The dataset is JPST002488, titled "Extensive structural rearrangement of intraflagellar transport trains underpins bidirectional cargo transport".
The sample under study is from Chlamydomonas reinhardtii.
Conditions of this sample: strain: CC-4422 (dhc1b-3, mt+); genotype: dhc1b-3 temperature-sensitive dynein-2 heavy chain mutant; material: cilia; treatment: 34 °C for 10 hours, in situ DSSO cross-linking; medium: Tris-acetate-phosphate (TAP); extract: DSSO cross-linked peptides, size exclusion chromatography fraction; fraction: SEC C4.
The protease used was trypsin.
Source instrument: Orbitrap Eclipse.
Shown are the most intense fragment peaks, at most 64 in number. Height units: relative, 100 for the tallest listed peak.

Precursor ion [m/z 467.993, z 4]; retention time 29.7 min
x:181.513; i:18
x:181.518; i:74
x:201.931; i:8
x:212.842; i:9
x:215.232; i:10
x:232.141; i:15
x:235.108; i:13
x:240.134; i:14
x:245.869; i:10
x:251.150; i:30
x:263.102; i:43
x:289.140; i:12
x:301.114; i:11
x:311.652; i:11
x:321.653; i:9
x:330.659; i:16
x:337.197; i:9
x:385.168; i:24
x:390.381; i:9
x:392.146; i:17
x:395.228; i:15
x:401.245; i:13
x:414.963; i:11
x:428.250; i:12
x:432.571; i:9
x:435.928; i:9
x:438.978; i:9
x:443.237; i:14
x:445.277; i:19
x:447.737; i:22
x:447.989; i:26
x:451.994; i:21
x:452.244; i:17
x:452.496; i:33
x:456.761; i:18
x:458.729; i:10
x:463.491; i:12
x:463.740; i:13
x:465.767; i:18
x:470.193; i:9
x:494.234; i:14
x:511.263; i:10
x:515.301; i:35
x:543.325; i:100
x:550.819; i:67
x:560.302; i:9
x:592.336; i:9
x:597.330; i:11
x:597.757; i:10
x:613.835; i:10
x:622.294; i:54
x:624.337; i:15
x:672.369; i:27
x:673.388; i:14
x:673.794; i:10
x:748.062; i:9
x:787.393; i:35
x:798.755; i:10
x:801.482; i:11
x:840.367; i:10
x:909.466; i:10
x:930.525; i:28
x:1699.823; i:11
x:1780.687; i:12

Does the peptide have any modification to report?
Yes, as follows: oxidation on M7.

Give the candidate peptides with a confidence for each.
1) LHGADQM(ox)AVEKLDQGIK (high, 99%)

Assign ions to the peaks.
mz,ion
550.819,y10 2+
622.294,b6
515.301,y9 2+
452.496,prec-CH4SO 4+ iso2
251.150,b2
930.525,y8
385.168,b7 2+
451.994,prec-CH4SO 4+
445.277,y4
465.767,y8 2+
456.761,y8-H2O 2+
452.244,prec-CH4SO 4+ iso1
624.337,y11 2+
673.388,y6
494.234,b5
401.245,y7 2+
463.740,prec-NH3 4+
463.491,prec-H2O 4+
428.250,y4-NH3
311.652,b6 2+
801.482,y7
301.114,int DQG
840.367,b8
560.302,y5
337.197,y6 2+
592.336,y11-CH4SO 2+

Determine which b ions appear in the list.
b2, b5, b6, b7 and b8.